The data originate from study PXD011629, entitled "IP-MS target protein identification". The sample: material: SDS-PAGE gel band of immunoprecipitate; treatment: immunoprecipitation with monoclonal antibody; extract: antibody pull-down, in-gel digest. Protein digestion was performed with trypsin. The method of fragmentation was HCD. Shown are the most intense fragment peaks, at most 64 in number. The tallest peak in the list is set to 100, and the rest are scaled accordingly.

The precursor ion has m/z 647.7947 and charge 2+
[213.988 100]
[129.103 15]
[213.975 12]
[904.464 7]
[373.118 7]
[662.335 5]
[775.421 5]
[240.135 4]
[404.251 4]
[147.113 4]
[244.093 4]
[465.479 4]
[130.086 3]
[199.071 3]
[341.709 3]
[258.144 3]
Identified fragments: {"147.113": "y(1)+ +K", "404.251": "y(3)+ +KE", "662.335": "y(5)+ +EE", "775.421": "y(6)+ +L", "904.464": "y(7)+ +E", "244.093": "b(2)+ +EN", "129.103": "y(1)-H2O+", "130.086": "y(1)-NH3+", "258.144": "y(2)-H2O+", "373.118": "b(3)-H2O+"}
Call: ENM(ox)ELEEKEK
Conf.: near certain
Alternatives: none in contention
Molecular formula: C52H87N13O23S
Calculated mass: 1293.5758 Da
Backbone bonds with an ion: 6 of 9
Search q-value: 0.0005
Measured neutral mass: 1293.575 Da
Order not fixed by the main ion series: E1-N2, K8-E9